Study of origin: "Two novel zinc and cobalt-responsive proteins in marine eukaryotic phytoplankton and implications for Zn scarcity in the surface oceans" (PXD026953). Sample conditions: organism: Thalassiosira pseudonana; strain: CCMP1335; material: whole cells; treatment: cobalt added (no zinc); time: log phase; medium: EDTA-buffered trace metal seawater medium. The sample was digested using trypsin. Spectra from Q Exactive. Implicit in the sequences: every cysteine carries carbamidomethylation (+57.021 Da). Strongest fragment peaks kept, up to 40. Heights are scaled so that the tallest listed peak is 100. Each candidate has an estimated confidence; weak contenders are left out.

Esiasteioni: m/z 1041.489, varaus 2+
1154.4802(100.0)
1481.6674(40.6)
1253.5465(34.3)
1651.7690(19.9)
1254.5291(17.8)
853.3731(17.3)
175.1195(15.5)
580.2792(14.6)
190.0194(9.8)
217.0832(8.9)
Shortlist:
1. LTDTGLDLVWDSADEFER	0.90
Elemental formula: C91H136N22O34
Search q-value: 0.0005
From protein: Alkaline phosphatase (THAPSDRAFT_260835, B8BQ67)
Position in protein: 61-78
Precursor neutral mass: 2080.963 Da
Ion assignments: 175.1195 -> y1 | 217.0832 -> int(TD) | 580.2792 -> y4 | 853.3731 -> y7 | 1154.4802 -> y9 | 1253.5465 -> y10 | 1481.6674 -> y12 | 1651.7690 -> y14